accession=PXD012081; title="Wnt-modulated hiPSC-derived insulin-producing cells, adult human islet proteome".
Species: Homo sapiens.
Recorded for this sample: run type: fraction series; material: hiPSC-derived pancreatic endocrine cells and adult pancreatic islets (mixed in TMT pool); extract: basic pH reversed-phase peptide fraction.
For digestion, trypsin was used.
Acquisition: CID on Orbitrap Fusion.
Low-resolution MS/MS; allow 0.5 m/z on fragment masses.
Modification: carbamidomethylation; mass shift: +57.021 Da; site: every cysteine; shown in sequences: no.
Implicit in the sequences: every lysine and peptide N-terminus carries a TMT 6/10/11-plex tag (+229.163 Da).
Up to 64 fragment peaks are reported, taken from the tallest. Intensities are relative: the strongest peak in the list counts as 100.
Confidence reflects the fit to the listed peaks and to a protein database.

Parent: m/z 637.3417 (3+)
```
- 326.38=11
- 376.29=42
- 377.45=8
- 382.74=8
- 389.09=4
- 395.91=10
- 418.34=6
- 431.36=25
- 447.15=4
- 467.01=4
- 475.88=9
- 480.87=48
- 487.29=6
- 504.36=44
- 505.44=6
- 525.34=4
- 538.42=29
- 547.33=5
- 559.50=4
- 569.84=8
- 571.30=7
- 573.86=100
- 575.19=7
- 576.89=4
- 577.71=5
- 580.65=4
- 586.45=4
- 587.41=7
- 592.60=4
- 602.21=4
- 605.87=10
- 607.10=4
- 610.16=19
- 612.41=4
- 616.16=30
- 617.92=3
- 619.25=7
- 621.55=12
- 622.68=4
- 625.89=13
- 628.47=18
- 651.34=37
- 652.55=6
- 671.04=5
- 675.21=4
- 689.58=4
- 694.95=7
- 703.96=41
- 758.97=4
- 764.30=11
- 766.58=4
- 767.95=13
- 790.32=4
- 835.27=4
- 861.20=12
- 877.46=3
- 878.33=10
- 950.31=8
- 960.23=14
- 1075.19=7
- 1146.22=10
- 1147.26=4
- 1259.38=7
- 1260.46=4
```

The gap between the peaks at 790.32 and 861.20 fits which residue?
The gap comes to 70.88. The residue that fits is alanine (A), residue mass 71.04.

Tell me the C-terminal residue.
Lysine, K.

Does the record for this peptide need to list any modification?
Yes. Reportable: oxidation on M1 and oxidation on M11.

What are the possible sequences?
* M(ox)AVQDAVDALM(ox)QK	0.99

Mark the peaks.
- b9 2+, 573.86
- b7 2+, 480.87
- y2, 504.36
- y1, 376.29
- b11 2+, 703.96
- y3, 651.34
- b8 2+, 538.42
- b6 2+, 431.36
- b7, 960.23
- b10-H2O 2+, 621.55
- b6, 861.20
- y4, 764.30
- y3 2+, 326.38
- b5 2+, 395.91
- y6 2+, 475.88
- y4 2+, 382.74
- y1 iso1, 377.45
- y6, 950.31
- y2 iso1, 505.44
- y2-NH3, 487.29
- b3, 547.33
- b4, 675.21
- y5, 835.27
- y7 2+, 525.34
- b5, 790.32

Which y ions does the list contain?
y1, y2, y3, y4, y5, y6 and y7.

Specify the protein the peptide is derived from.
Ran GTPase-activating protein 1 (RANGAP1, P46060), residues 488 to 500.

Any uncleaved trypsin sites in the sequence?
None present.

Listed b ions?
b3, b4, b5, b6, b7, b8, b9 and b11.